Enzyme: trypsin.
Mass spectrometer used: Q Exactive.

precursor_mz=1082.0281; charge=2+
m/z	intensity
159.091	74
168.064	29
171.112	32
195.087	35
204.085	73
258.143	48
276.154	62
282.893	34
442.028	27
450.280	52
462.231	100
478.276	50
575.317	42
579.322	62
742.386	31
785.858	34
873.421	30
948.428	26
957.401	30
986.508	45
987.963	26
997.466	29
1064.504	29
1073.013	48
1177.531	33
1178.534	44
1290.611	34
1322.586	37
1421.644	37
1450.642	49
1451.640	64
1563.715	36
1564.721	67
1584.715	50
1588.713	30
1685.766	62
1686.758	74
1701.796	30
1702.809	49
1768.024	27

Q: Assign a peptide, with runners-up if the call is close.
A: AVIGHTYMLTQDEELWEK, probability 0.99

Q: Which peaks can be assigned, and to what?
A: imm W at 159.091; b2 at 171.112; internal GH at 195.087; y2-H2O at 258.143; y2 at 276.154; a5 at 450.280; y3 at 462.231; b5 at 478.276; y4 at 575.317; b6 at 579.322; b7 at 742.386; b14-H2O++ at 785.858; b8 at 873.421; y7 at 948.428; b9 at 986.508; y16-H2O++ at 987.963; parent-H2O++ at 1073.013; y9 at 1177.531; y9 iso1 at 1178.534; y10 at 1290.611; y11 at 1421.644; y12 at 1584.715; b14 at 1588.713; y13 at 1685.766; y13 iso1 at 1686.758; b15 at 1701.796; b15 iso1 at 1702.809

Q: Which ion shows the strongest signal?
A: m/z 462.231, ion y3, the last 3 residues (WEK), charge 1+.

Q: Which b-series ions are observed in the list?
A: b2, b5, b6, b7, b8, b9, b14 and b15.